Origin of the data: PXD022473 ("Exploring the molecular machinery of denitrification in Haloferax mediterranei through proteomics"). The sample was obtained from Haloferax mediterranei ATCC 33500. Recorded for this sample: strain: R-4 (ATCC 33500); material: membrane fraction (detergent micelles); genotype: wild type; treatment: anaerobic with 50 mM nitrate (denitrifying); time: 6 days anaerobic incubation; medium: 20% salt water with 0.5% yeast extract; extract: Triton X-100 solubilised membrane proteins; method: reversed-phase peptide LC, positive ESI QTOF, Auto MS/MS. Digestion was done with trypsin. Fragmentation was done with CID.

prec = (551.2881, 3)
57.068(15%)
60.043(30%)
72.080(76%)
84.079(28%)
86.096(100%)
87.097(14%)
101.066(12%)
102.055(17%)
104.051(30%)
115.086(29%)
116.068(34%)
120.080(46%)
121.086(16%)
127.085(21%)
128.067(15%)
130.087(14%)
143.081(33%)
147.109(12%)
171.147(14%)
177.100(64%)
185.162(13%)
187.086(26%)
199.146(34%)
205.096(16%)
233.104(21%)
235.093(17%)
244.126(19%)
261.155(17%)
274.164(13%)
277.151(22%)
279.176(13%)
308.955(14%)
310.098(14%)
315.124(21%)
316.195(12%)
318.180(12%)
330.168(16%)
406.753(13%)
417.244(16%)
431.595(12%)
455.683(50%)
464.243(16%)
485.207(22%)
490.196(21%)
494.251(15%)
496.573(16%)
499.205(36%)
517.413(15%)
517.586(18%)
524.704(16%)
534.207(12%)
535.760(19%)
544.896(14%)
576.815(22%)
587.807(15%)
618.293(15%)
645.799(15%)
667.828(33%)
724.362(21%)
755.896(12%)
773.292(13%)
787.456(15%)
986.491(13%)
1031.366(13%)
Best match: GFLVETDRDGVTTNK (fairly confident)
Mods: none
Precursor mass error: +12.8 ppm
Cleavages seen: 5 of 14
Taxon: Haloferax mediterranei
Observed mass: 1650.842 Da
Order not fixed by the main ion series: G1-F2, E5-T13
Ion assignments:
57.068(15%) "unassigned"
60.043(30%) "unassigned"
72.080(76%) "imm. V"
84.079(28%) "imm. K-NH3"
86.096(100%) "imm. L/I"
87.097(14%) "unassigned"
101.066(12%) "unassigned"
102.055(17%) "imm. E"
104.051(30%) "unassigned"
115.086(29%) "unassigned"
116.068(34%) "unassigned"
120.080(46%) "imm. F"
121.086(16%) "unassigned"
127.085(21%) "unassigned"
128.067(15%) "unassigned"
130.087(14%) "y1-NH3"
143.081(33%) "unassigned"
147.109(12%) "y1"
171.147(14%) "unassigned"
177.100(64%) "a2"
185.162(13%) "unassigned"
187.086(26%) "b2-H2O"
199.146(34%) "unassigned"
205.096(16%) "b2"
233.104(21%) "unassigned"
235.093(17%) "unassigned"
244.126(19%) "y2-NH3"
261.155(17%) "y2"
274.164(13%) "unassigned"
277.151(22%) "unassigned"
279.176(13%) "unassigned"
308.955(14%) "unassigned"
310.098(14%) "unassigned"
315.124(21%) "unassigned"
316.195(12%) "unassigned"
318.180(12%) "b3"
330.168(16%) "unassigned"
406.753(13%) "unassigned"
417.244(16%) "b4"
431.595(12%) "unassigned"
455.683(50%) "unassigned"
464.243(16%) "unassigned"
485.207(22%) "unassigned"
490.196(21%) "unassigned"
494.251(15%) "unassigned"
496.573(16%) "unassigned"
499.205(36%) "unassigned"
517.413(15%) "unassigned"
517.586(18%) "unassigned"
524.704(16%) "unassigned"
534.207(12%) "unassigned"
535.760(19%) "unassigned"
544.896(14%) "unassigned"
576.815(22%) "unassigned"
587.807(15%) "unassigned"
618.293(15%) "y11^2"
645.799(15%) "unassigned"
667.828(33%) "y12^2"
724.362(21%) "y13^2"
755.896(12%) "unassigned"
773.292(13%) "unassigned"
787.456(15%) "unassigned"
986.491(13%) "unassigned"
1031.366(13%) "unassigned"